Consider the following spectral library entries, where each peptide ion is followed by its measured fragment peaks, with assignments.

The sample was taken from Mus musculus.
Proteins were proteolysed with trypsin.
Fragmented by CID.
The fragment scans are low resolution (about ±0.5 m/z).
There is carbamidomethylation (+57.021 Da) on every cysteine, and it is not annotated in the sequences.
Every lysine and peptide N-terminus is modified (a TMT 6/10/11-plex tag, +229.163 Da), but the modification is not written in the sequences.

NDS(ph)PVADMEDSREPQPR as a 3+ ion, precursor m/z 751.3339
435.20 322 y7++
435.83 207
459.12 197 b2+
473.28 50
493.03 91 y8++
497.18 271 y4+
498.21 126
528.19 346 b3-H3PO4+
529.13 131 b3-H3PO4+ iso1
586.33 246
602.20 53
614.11 69
619.08 71
623.14 849 y10++
626.11 72
653.42 93
680.38 129 y11++
686.30 101
689.00 63
691.60 75
693.76 93
697.44 70
698.44 77
699.31 53
702.78 404
707.08 164
712.97 92
724.98 678
727.19 559
728.51 70
730.16 75
732.07 106
734.26 85
735.33 48
736.52 107
740.02 280
742.78 128
765.20 75
768.89 47
785.78 57
795.13 60
801.51 51
805.25 71
814.28 999 y14++ or b12++
816.00 67
820.67 87
829.64 238 b13-H3PO4++
834.62 135
839.68 133
849.00 220
878.59 182 b13++
888.72 87
897.46 127 y15++
910.19 128
911.30 79
928.14 56
930.32 77
942.23 96 b15-H3PO4++
998.99 95
1000.11 112
1008.16 78
1009.36 75
1153.03 52
1286.49 67
Confidence: very high